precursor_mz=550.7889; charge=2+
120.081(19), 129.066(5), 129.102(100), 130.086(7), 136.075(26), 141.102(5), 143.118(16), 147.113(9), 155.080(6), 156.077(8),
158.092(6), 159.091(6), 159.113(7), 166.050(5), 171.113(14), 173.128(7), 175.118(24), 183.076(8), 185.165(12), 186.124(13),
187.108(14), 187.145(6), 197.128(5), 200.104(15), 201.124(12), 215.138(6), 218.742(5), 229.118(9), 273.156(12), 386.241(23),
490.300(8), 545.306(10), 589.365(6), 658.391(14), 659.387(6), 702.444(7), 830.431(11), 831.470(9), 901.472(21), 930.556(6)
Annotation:
175.12 → y1
901.47 → y9
200.10 → b2
658.39 → y6
273.16 → y5^2
830.43 → y8
545.31 → y5
183.08 → b2-NH3
158.09 → y1-NH3
Best candidate: AQAGDIGEIAR - high, 99%
Modified residues: none
Monoisotopic mass: 1099.5622 Da
Precursor error: +1.0 ppm
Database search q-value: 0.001
Neutral mass: 1099.563 Da
Peptide ends: one end was not made by the enzyme
Residues whose order the peaks leave open: A1-Q2, G4-D5, G7-A10

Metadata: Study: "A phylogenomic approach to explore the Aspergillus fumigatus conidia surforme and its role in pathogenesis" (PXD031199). The sample: material: conidial surface peptides (trypsin shaving); medium: potato dextrose agar. Digestion of the proteins employed trypsin. These spectra were measured on Q Exactive HF.